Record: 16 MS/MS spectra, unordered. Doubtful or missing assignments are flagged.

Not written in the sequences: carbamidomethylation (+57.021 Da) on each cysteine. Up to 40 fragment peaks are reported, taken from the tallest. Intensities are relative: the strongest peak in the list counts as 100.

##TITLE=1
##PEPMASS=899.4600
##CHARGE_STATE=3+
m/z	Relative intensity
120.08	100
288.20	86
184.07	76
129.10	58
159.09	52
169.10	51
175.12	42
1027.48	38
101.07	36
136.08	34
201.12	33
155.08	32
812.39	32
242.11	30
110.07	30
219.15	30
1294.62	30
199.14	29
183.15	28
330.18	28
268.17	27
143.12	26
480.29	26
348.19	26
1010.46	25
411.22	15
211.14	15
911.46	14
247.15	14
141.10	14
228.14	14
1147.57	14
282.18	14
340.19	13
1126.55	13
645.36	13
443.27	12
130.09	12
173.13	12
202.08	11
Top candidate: VFTLWLNSLDVNPAVQSFFDDLR (90%)
Marked peaks: immonium F (120.08) | y2 (288.20) | internal NS-H2O (184.07) | immonium W (159.09) | internal PA (169.10) | y1 (175.12) | y8 (1027.48) | immonium Q (101.07) | internal SL (201.12) | y6 (812.39) | a2 (219.15) | y11 (1294.62) | b3-H2O (330.18) | internal PAV (268.17) | b3 (348.19) | y8-NH3 (1010.46) | b2 (247.15) | internal PA-CO (141.10) | internal LN (228.14) | y9 (1126.55) | b4-H2O (443.27) | internal SL-CO (173.13) | internal NS (202.08)

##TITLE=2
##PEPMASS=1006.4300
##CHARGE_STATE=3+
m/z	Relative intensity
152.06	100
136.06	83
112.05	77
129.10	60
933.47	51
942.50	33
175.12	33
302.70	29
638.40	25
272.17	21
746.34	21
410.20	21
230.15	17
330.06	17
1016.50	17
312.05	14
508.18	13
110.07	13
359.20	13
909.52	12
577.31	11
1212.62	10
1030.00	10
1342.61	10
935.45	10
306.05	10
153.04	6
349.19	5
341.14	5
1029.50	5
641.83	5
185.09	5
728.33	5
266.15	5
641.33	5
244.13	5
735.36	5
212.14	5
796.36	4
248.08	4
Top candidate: TKEGNTDPSSTSHPTS(+79.97)PVT(+79.97)PTSASSLDR (55%); TKEGNTDPSSTSHPT(+79.97)SPVT(+79.97)PTSASSLDR (15%); TKEGNTDPSSTS(+79.97)HPTSPVT(+79.97)PTSASSLDR (5%); something else (25%)
Marked peaks, assuming the first: y9 (933.47) | y1 (175.12) | b7 (746.34) | b2 (230.15) | y10-H3PO4 (1016.50) | immonium H (110.07) | b3 (359.20) | y12-H3PO4 (1212.62) | b13 (1342.61) | b7-H2O (728.33) | y7 (735.36) | b2-H2O (212.14)

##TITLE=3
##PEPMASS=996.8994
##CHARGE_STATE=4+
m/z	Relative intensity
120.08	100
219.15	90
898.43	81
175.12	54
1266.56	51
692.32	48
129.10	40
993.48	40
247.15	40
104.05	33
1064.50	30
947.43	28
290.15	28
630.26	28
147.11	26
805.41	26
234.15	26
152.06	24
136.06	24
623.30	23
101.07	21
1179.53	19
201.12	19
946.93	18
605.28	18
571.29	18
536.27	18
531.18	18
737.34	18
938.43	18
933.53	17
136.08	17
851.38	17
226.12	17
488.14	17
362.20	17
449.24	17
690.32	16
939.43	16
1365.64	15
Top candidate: FVTSDGTVNMQDS(+79.97)AIDDEVHMSGDEGDNSNNSSSGASK (25%); FVTS(+79.97)DGTVNMQDSAIDDEVHMSGDEGDNSNNSSSGASK (20%); FVTSDGTVNMQDSAIDDEVHMS(+79.97)GDEGDNSNNSSSGASK (15%); FVTSDGT(+79.97)VNMQDSAIDDEVHMSGDEGDNSNNSSSGASK (10%); something else (30%)
Marked peaks, assuming the first: immonium F (120.08) | a2 (219.15) | y1-H2O (129.10) | b2 (247.15) | immonium M (104.05) | y1 (147.11) | y2 (234.15) | y7 (623.30) | immonium Q (101.07) | y7-H2O (605.28) | y6 (536.27) | y8 (737.34) | y9 (851.38) | y4 (362.20) | y5 (449.24) | b7-H2O (690.32)

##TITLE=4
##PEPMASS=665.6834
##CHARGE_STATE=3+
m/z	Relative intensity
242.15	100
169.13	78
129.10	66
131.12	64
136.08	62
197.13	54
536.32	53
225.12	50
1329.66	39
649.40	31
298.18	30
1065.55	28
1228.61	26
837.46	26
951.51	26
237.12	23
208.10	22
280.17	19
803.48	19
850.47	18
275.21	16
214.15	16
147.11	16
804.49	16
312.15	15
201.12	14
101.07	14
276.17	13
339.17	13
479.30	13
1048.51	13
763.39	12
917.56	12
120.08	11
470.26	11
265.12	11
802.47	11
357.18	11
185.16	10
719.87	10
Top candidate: IQLDPVTYNNGMIGGFKK (99%)
Marked peaks: b2 (242.15) | internal PV-CO (169.13) | y1-H2O (129.10) | immonium Y (136.08) | internal PV (197.13) | y5 (536.32) | b2-NH3 (225.12) | y12 (1329.66) | y6 (649.40) | internal PVT (298.18) | y10 (1065.55) | y11 (1228.61) | y8 (837.46) | y9 (951.51) | internal TY-CO (237.12) | internal PVT-H2O (280.17) | y2 (275.21) | a2 (214.15) | y1 (147.11) | internal DPV (312.15) | internal VT (201.12) | immonium Q (101.07) | internal FK (276.17) | y4 (479.30) | y10-NH3 (1048.51) | y14(2+) (763.39) | immonium F (120.08) | b4 (470.26) | internal TY (265.12) | internal QLD (357.18)

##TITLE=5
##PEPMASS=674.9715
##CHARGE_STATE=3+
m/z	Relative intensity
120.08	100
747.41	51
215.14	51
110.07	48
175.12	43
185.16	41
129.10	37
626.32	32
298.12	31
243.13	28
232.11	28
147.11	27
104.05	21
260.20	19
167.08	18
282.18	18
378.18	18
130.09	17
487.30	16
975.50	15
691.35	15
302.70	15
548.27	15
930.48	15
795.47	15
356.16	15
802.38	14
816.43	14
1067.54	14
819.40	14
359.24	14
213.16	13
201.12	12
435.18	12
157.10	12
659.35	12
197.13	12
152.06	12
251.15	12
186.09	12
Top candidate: VLS(+79.97)PMHIHNS(+79.97)PYQLAR (99%)
Marked peaks: y6 (747.41) | immonium H (110.07) | y1 (175.12) | a2 (185.16) | immonium M (104.05) | b3-H3PO4 (282.18) | y4 (487.30) | y8-H3PO4 (930.48) | y7-H3PO4 (816.43) | y9-H3PO4 (1067.54) | y3 (359.24) | b2 (213.16) | y11-H3PO4(2+) (659.35)

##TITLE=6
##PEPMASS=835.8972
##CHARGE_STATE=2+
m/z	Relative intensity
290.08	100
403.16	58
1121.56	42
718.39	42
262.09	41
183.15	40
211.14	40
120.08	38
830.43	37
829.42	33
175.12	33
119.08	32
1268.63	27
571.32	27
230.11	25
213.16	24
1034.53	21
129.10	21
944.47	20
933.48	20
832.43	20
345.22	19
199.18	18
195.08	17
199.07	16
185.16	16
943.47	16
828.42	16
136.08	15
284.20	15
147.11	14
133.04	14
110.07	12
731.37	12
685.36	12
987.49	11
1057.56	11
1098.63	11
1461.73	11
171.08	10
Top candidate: CELFSTTFNPEGIR (99%)
Marked peaks: b2 (290.08) | b3 (403.16) | y10 (1121.56) | a2 (262.09) | immonium F (120.08) | y1 (175.12) | y11 (1268.63) | y5 (571.32) | y9 (1034.53) | y8 (933.48) | y7 (832.43) | y3 (345.22) | a1 (133.04) | y6 (685.36)

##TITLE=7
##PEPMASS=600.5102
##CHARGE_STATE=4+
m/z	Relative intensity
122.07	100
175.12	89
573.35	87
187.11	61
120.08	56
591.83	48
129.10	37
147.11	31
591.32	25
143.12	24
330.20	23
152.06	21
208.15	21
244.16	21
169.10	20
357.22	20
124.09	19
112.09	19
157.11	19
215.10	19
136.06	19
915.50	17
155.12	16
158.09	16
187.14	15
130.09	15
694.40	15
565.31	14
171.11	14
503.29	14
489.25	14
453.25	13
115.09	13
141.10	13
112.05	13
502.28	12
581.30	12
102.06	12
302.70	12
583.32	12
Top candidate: KDAVEDS(+79.97)DDAIEAADEAEAAKR (50%); something else (50%)
Marked peaks: y1 (175.12) | y3-NH3 (357.22) | immonium R-NH3 (112.09) | y1-H2O (157.11) | y1-NH3 (158.09) | immonium E (102.06)

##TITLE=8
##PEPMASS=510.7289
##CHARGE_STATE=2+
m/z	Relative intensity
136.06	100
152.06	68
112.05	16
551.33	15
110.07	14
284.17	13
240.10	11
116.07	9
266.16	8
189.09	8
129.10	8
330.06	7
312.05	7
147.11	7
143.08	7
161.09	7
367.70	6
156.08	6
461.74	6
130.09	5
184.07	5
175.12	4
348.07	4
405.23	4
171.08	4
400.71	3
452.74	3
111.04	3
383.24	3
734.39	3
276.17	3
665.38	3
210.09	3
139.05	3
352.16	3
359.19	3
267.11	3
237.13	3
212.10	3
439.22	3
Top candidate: STS(+79.97)NPAVHK (98%)
Marked peaks: y5 (551.33) | immonium H (110.07) | y2 (284.17) | y2-H2O (266.16) | b2 (189.09) | y1-H2O (129.10) | y1 (147.11) | a2 (161.09) | y7-H3PO4(2+) (367.70) | p-H3PO4(2+) (461.74) | y1-NH3 (130.09) | internal PAVH (405.23) | b2-H2O (171.08) | y3 (383.24) | y7-H3PO4 (734.39) | y5(2+) (276.17) | y6 (665.38)

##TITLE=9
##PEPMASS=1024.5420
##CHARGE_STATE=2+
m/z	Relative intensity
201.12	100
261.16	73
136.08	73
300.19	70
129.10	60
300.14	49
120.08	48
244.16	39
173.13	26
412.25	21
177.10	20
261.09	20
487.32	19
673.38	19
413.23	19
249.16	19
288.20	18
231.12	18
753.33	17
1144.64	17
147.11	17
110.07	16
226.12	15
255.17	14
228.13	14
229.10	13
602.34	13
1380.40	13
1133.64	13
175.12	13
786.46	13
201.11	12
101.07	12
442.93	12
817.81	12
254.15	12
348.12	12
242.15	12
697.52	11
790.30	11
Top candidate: SLVMESSAVMQVLADLLNK (90%)
Marked peaks: b2 (201.12) | y2 (261.16) | b3 (300.19) | y1-H2O (129.10) | a2 (173.13) | internal QVLA (412.25) | y4 (487.32) | y6 (673.38) | b4-H2O (413.23) | y10 (1144.64) | y1 (147.11) | y7 (786.46) | immonium Q (101.07) | internal MES (348.12)

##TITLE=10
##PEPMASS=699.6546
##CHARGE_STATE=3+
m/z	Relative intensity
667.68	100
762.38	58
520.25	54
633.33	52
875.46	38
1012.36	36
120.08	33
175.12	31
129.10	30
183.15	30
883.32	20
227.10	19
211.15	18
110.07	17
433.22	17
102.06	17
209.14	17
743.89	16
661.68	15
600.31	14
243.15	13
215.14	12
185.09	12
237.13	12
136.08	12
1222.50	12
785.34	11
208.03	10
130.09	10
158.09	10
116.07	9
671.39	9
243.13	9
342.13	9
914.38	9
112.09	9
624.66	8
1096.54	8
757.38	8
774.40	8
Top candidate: ART(+79.97)EETDEPLLELSNSGR (55%); ARTEET(+79.97)DEPLLELSNSGR (30%)
Marked peaks, assuming the first: y7 (762.38) | y5 (520.25) | y6 (633.33) | y8 (875.46) | b8 (1012.36) | y1 (175.12) | internal PL-CO (183.15) | b7 (883.32) | internal EP (227.10) | internal PL (211.15) | y4 (433.22) | immonium E (102.06) | internal LE-CO (215.14) | b10 (1222.50) | b7-H3PO4 (785.34) | y1-NH3 (158.09) | internal LE (243.13) | internal DEP (342.13) | b8-H3PO4 (914.38) | immonium R-NH3 (112.09)

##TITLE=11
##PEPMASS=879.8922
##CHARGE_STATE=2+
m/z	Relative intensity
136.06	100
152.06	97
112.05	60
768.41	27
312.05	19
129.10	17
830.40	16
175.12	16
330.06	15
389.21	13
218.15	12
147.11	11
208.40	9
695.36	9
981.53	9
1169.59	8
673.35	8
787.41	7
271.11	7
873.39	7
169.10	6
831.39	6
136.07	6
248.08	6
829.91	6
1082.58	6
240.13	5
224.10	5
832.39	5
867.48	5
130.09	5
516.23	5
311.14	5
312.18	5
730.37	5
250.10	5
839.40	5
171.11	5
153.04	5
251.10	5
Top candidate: YSS(+79.97)TASTNVGSAAAVHR (50%); YSST(+79.97)ASTNVGSAAAVHR (35%); YSSTAS(+79.97)TNVGSAAAVHR (10%)
Marked peaks, assuming the first: y8 (768.41) | y1 (175.12) | y10 (981.53) | y12 (1169.59) | immonium Y (136.07) | y11 (1082.58) | y9 (867.48) | y2 (312.18) | b2 (251.10)

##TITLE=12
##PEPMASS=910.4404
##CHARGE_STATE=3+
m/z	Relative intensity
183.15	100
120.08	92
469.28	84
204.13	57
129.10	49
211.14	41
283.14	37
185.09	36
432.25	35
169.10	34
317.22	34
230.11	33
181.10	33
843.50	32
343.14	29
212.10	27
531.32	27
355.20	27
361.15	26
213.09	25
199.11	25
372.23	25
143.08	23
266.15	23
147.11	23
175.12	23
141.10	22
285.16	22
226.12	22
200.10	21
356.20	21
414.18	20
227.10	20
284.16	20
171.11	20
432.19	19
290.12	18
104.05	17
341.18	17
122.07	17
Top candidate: AASMAPSVAPTFSTTDT(+79.97)AVAQIVDIGK (40%); AASMAPSVAPTFSTT(+79.97)DTAVAQIVDIGK (15%); AASMAPSVAPTFS(+79.97)TTDTAVAQIVDIGK (10%); AASMAPSVAPTFST(+79.97)TDTAVAQIVDIGK (10%); something else (25%)
Marked peaks, assuming the first: immonium F (120.08) | y2 (204.13) | y1-H2O (129.10) | y4 (432.25) | y3 (317.22) | b3 (230.11) | y8 (843.50) | b4-H2O (343.14) | b3-H2O (212.10) | y5 (531.32) | internal APSV (355.20) | b4 (361.15) | b2 (143.08) | internal PSV-H2O (266.15) | y1 (147.11) | b5-H2O (414.18) | internal PSV (284.16) | b5 (432.19) | internal ASM (290.12) | immonium M (104.05)

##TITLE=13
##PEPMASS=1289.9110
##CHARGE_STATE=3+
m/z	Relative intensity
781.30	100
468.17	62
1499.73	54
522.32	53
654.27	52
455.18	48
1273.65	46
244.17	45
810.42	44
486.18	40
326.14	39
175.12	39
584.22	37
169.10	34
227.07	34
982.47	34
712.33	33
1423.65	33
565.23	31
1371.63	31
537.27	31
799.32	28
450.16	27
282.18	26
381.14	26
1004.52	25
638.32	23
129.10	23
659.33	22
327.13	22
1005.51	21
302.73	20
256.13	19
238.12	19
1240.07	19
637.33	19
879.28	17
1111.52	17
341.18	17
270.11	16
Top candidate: (-17.03)-QGTESPALATSST(+79.97)PDKPASLAAGNEPSQEGDSSNPHIR (20%); (-17.03)-QGTESPALATSSTPDKPAS(+79.97)LAAGNEPSQEGDSSNPHIR (15%); (-17.03)-QGTESPALATSS(+79.97)TPDKPASLAAGNEPSQEGDSSNPHIR (10%); (-17.03)-QGTESPALATS(+79.97)STPDKPASLAAGNEPSQEGDSSNPHIR (10%); something else (45%)
Marked peaks, assuming the first: b5-H2O (468.17) | y4 (522.32) | b7 (654.27) | y7 (810.42) | b5 (486.18) | y1 (175.12) | y9 (982.47) | y13(2+) (712.33) | y13 (1423.65) | b6-H2O (565.23) | internal PAL (282.18) | b4-H2O (381.14) | internal SPA (256.13) | internal SPA-H2O (238.12) | y10 (1111.52) | internal PDK (341.18) | b3 (270.11)

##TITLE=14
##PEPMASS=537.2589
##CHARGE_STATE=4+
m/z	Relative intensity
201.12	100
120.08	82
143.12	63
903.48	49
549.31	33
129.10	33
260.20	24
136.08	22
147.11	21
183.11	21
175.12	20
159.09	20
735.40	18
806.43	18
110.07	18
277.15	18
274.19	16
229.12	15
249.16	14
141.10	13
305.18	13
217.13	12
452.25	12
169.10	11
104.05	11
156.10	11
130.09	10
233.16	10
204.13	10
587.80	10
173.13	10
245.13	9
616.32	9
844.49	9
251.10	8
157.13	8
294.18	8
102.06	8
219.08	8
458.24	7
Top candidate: DIEVFSMCEHHLVPFTGK (90%)
Marked peaks: a2 (201.12) | immonium F (120.08) | y5 (549.31) | y1-H2O (129.10) | y1 (147.11) | immonium H (110.07) | b2 (229.12) | y3 (305.18) | internal PF-CO (217.13) | y4 (452.25) | immonium M (104.05) | y1-NH3 (130.09) | y2 (204.13) | internal PF (245.13) | immonium E (102.06) | internal SM (219.08)

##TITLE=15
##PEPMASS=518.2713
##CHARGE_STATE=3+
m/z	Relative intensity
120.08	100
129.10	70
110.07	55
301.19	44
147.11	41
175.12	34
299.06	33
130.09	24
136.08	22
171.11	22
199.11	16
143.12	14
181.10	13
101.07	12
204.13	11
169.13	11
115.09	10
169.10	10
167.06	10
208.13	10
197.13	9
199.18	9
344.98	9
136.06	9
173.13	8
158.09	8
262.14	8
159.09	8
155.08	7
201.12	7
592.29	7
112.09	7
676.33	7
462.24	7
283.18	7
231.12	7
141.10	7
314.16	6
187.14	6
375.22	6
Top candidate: ADKFPAFAIQDTTK (60%); something else (40%)
Marked peaks: immonium F (120.08) | y1-H2O (129.10) | y1 (147.11) | y1-NH3 (130.09) | immonium Q (101.07) | y5 (592.29) | b4 (462.24)

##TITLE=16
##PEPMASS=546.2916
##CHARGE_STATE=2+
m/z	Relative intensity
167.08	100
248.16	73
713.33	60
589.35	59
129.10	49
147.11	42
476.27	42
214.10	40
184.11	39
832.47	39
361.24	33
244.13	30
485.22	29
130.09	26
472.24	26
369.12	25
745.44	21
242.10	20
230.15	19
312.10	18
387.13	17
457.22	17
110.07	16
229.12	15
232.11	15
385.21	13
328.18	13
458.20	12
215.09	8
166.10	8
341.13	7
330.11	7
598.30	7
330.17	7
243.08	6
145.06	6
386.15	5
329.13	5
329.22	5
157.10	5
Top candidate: QMSGVIDITK (99%)
Marked peaks: y2 (248.16) | b7-H2O (713.33) | y5 (589.35) | y1-H2O (129.10) | y1 (147.11) | y4 (476.27) | y8 (832.47) | y3 (361.24) | internal SGV (244.13) | b5-H2O (485.22) | y1-NH3 (130.09) | y7 (745.44) | b2-H2O (242.10) | y2-H2O (230.15) | b4-NH3 (387.13) | internal ID (229.12) | a2 (232.11) | internal GVID (385.21) | internal VID (328.18) | b3-NH3 (330.11) | b6-H2O (598.30) | internal DIT (330.17) | b2-NH3 (243.08) | internal SG (145.06) | b4-H2O (386.15) | b3-H2O (329.13) | internal GV (157.10)

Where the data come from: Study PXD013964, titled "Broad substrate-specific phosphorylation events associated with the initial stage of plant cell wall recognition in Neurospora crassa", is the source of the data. The sample analysed here came from Neurospora crassa. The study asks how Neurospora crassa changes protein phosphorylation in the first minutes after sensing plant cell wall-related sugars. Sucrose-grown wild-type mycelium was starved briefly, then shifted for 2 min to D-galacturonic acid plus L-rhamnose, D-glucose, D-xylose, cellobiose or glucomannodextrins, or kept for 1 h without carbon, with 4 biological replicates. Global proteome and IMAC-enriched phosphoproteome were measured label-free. Proteins were proteolysed with trypsin. Data were collected on Q Exactive.